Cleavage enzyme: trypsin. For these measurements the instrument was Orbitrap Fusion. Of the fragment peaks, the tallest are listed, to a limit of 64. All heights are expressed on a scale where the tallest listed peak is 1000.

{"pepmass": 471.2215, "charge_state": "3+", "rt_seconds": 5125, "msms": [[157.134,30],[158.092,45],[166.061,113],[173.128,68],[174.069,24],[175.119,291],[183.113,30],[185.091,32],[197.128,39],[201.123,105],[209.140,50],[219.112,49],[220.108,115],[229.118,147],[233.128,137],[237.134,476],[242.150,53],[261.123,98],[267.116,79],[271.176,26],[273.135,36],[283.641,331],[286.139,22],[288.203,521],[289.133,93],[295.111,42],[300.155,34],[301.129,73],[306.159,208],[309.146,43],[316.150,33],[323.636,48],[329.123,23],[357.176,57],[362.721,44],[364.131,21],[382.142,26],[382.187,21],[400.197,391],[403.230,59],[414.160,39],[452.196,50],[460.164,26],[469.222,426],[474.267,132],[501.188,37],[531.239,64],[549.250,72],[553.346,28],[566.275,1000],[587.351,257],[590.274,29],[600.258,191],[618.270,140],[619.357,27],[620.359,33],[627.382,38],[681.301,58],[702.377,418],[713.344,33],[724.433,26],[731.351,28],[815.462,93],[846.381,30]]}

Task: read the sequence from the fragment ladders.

In neutral form, the 3+ precursor at m/z 471.2215 has a mass of 1410.643 Da.

y ladder (C-terminus first), start = water + proton (19.018):
y1 175.119: +156.101 = R
y2 306.159: +131.040 = M
y3 469.222: +163.063 = Y
y4 566.275: +97.053 = P
y5 681.301: +115.026 = D
Final y -> MH+: 730.35 = an unresolved gap

The b ladder begins at 1.007 (a proton) and is read from the N-terminus:
b2 237.134: +236.127 = possibly H + V (order not shown)
b3 400.197: +163.063 = Y
b4 531.239: +131.042 = M
b5 618.270: +87.031 = S
b6 731.351: +113.081 = L/I
b7 846.381: +115.030 = D

Reading, N- to C-terminus: [236.127]YMSLDPYMR (unresolved stretches are given as masses). Leu and Ile weigh the same, so both are written L.

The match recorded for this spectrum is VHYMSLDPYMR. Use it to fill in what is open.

236.127: VH, 236.127 by calculation
Its calculated mass is 1410.642 Da, and the precursor gives 1410.643.

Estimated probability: 99%
Matched peaks: 158.092 [y1-17] | 173.128 [int SL-28] | 175.119 [y1] | 183.113 [int SL-18] | 201.123 [int SL] | 209.140 [a2] | 229.118 [int LD] | 233.128 [int PY-28] | 237.134 [b2] | 261.123 [int PY] | 267.116 [int YM-28] | 273.135 [int HY-28] | 283.641 [y4^2] | 289.133 [y2-17] | 295.111 [int YM] | 301.129 [int HY] | 306.159 [y2] | 316.150 [int SLD] | 357.176 [b6-18^2] | 364.131 [int YMS-18] | 382.142 [int YMS] | 382.187 [b3-18] | 400.197 [b3] | 452.196 [y3-17] | 469.222 [y3] | 531.239 [b4] | 549.250 [y4-17] | 566.275 [y4] | 590.274 [a5] | 600.258 [b5-18] | 618.270 [b5] | 681.301 [y5] | 713.344 [b6-18] | 731.351 [b6] | 846.381 [b7]